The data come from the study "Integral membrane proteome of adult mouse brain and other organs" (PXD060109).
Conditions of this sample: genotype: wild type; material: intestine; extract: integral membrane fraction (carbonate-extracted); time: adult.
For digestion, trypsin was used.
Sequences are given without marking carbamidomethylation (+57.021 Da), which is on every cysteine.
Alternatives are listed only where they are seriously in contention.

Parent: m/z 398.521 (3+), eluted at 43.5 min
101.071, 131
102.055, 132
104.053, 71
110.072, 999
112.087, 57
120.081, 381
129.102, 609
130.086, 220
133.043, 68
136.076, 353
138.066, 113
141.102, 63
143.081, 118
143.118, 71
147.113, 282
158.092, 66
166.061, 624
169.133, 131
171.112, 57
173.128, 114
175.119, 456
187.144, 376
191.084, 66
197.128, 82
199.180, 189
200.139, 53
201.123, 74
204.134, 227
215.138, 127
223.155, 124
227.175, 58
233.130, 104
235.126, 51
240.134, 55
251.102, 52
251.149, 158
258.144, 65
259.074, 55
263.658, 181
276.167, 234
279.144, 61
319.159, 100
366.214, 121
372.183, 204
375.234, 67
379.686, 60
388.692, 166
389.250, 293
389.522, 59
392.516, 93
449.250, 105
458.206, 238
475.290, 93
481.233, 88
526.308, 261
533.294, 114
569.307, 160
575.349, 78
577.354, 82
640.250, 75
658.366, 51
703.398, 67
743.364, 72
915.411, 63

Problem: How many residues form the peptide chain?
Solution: 10 residues long.

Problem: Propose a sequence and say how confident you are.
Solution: (fo)-HIGDGCHLTR
Estimated probability: 85%

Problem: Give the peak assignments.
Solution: y1 +R (175.12) | y2 +T (276.17) | y3 +L (389.25) | y4 +H (526.31) | y4 2+ (263.66) | y6 +GC (743.36) | y6 2+ (372.18) | y8 +GD (915.41) | y8 2+ (458.21) | b1 +(fo)-H (166.06) | b2 +I (279.14) | y1-NH3 (158.09) | a1 (138.07) | a2 (251.15) | p-H2O 3+ (392.52) | IG-CO internal (143.12) | IG internal (171.11) | LT-CO internal (187.14) | LT-H2O internal (197.13) | LT internal (215.14) | imm. H (110.07) | imm. R-NH3 (112.09) | imm. C(cam) (133.04)

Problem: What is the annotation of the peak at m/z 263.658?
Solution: You are looking at y4 2+ at m/z 263.658, which corresponds to the last 4 residues (HLTR), charge 2+.

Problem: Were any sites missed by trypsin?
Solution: None present.